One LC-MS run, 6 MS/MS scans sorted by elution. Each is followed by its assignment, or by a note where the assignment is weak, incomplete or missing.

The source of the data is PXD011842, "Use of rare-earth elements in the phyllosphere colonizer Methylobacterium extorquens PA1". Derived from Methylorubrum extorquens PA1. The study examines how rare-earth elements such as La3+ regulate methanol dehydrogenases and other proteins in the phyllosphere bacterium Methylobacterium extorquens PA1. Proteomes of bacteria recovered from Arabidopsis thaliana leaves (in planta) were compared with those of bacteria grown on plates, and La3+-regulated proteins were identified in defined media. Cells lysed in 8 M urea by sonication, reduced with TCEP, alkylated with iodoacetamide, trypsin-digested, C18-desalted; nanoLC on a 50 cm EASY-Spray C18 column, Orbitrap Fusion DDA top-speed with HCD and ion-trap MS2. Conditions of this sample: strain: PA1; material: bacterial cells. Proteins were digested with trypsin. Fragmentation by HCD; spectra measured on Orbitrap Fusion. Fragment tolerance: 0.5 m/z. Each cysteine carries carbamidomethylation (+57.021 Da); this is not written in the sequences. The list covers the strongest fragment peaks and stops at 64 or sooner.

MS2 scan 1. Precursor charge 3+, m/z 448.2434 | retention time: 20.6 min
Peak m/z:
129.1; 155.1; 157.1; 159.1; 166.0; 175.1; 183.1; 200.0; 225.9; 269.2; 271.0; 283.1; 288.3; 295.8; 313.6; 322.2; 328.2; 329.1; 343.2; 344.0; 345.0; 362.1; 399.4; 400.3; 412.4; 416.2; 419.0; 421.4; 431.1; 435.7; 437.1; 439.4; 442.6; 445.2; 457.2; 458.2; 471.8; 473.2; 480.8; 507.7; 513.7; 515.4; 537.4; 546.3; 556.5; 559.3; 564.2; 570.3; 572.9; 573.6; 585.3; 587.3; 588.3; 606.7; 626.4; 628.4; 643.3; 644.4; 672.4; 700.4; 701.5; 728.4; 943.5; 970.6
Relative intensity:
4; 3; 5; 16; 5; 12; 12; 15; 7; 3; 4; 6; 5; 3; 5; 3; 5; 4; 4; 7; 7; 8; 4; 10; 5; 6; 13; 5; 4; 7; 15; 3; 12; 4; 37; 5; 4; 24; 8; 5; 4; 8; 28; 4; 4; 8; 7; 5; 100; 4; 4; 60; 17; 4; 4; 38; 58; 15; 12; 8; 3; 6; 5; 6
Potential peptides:
  RMGQNIWGRPK (very high)
Mods: none
Order not shown by the fragments: R1-Q4, R9-K11
Marked peaks: 159.1 immonium W, 322.2 y5++, 328.2 b3-NH3, 400.3 y3, 442.6 precursor-H2O+++, 445.2 a4, 457.2 y4, 458.2 y4 M+1, 473.2 b4, 587.3 b5, 588.3 b5 M+1, 643.3 y5, 644.4 y5 M+1, 672.4 a6, 700.4 b6, 701.5 b6 M+1, 943.5 b8

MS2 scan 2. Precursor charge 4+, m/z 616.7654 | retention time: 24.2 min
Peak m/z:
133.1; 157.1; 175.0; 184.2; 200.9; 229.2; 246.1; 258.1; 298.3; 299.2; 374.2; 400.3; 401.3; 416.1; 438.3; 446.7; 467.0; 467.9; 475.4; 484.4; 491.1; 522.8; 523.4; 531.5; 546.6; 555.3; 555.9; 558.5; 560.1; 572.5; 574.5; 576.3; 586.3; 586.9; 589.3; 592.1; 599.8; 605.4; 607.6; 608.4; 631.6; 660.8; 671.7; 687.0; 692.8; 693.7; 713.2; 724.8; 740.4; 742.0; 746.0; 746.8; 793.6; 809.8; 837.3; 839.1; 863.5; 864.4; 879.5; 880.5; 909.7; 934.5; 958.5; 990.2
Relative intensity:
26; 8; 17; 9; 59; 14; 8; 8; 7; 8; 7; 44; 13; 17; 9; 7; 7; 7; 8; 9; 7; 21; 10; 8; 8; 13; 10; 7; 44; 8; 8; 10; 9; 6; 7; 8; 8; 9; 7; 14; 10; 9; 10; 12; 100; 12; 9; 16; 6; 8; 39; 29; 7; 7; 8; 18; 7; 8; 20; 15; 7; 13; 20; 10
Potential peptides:
  DICPSAM[+15.9949]GYHNQGHDSYDPKR (very high)
Mods: oxidation on M7
Order not shown by the fragments: D1-I2, S5-M7, G8-G13, H14-D18, P19-K20
Marked peaks: 157.1 y1-H2O, 175.0 y1, 200.9 y3++ or a2, 229.2 b2, 400.3 y3, 401.3 y3 M+1, 555.3 b5-H2O, 631.6 y16+++ or b11++, 692.8 y18+++, 724.8 b13++, 746.0 y19+++, 837.3 y14++, 863.5 y7-NH3, 990.2 y17++

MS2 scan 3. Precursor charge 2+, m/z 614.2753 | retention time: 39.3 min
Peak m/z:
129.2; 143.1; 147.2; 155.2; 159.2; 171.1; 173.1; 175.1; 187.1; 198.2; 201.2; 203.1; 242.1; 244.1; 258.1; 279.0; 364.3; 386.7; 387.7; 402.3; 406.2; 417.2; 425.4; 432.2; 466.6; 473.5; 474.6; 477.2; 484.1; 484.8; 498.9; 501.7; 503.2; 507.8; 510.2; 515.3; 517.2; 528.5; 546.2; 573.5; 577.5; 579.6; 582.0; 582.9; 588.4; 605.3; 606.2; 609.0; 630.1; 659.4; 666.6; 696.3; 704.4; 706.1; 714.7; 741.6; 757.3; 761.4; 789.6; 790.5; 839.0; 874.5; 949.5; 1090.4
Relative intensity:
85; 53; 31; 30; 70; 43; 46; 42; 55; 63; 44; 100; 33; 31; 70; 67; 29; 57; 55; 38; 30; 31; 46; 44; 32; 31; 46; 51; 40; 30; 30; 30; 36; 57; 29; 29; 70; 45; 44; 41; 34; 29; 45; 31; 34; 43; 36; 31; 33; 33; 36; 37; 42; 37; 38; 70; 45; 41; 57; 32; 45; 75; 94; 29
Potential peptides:
  M[+15.9949]MTEIEAMQK (low)
  MM[+15.9949]TEIEAMQK (very low)
Marked peaks (first sequence): 147.2 y1, 279.0 b2, 406.2 y3, 477.2 y4, 605.3 precursor-H2O++, 949.5 y8

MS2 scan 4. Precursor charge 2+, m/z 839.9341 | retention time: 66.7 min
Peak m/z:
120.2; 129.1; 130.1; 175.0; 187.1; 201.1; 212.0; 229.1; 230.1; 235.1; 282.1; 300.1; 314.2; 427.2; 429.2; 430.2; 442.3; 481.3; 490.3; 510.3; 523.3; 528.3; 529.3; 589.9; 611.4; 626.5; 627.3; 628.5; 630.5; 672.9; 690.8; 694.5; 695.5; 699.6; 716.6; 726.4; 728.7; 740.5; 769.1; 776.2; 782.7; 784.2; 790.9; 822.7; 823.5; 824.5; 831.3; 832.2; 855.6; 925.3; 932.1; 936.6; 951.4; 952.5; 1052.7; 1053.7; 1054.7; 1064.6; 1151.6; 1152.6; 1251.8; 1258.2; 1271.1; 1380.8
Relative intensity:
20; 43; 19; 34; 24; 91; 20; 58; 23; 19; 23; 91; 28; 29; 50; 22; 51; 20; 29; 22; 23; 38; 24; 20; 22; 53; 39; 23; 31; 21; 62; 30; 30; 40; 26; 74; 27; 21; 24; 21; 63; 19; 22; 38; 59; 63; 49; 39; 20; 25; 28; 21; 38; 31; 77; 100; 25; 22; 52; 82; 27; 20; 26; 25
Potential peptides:
  DLAEVVTKEGFSVER (very high)
Mods: none
Order not shown by the fragments: G10-F11, S12-E14
Marked peaks: 120.2 immonium F, 175.0 y1, 201.1 a2, 229.1 b2, 282.1 b3-H2O, 300.1 b3, 429.2 b4, 490.3 y4, 510.3 b5-H2O, 528.3 b5, 690.8 y12++, 694.5 y6, 726.4 y13++, 782.7 y14++, 823.5 y7, 831.3 precursor-H2O++, 951.4 y8, 1052.7 y9, 1151.6 y10

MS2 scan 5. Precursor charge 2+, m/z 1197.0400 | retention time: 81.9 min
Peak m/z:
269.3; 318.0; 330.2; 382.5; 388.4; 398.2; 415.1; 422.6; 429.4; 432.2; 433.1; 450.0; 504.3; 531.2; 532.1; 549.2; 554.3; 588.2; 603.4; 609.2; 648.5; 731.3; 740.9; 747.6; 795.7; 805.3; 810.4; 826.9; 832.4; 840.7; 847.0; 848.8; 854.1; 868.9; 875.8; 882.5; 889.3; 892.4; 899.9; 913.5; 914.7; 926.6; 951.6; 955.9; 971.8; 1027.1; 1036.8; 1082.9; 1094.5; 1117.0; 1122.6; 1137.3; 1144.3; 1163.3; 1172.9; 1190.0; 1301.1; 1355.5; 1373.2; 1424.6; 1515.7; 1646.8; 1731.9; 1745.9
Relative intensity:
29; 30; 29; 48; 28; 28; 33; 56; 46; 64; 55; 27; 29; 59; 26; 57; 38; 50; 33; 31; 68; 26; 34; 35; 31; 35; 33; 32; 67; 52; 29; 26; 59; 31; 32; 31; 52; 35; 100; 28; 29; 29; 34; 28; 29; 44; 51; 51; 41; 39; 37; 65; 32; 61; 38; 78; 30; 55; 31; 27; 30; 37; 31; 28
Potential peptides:
  SYGAAVVVMAFDEQGQADSYER (high)
Mods: none
Order not shown by the fragments: S1-A5, A10-D18, S19-R22
Marked peaks: 432.2 b5-H2O, 450.0 b5, 531.2 b6-H2O, 532.1 b6-H2O M+1, 549.2 b6, 554.3 y4, 648.5 b7, 747.6 b8, 1515.7 y13, 1646.8 y14, 1745.9 y15

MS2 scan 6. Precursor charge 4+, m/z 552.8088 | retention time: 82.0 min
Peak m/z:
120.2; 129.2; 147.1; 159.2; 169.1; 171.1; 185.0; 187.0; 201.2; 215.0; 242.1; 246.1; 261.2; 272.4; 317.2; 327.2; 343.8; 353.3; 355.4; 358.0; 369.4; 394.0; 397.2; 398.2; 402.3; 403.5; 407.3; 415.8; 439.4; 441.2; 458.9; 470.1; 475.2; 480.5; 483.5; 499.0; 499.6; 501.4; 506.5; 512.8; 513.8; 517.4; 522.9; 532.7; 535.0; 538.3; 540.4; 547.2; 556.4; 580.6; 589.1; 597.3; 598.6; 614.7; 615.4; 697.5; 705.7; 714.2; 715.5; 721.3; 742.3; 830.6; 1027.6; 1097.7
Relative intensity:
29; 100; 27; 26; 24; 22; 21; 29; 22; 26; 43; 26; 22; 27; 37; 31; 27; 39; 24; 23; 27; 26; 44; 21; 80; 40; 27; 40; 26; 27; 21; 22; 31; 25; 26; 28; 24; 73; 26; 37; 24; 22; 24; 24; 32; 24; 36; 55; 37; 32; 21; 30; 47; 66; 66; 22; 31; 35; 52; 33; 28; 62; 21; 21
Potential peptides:
  LKPEGETAEAAPALDTLVAALK (high)
Mods: none
Order not shown by the fragments: L1-A11, P12-L14, T16-L17, A19-L21
Marked peaks: 147.1 y1, 402.3 y4, 415.8 y8++, 501.4 y5, 556.4 y11++, 697.5 y7-H2O, 715.5 y7, 830.6 y8, 1097.7 b11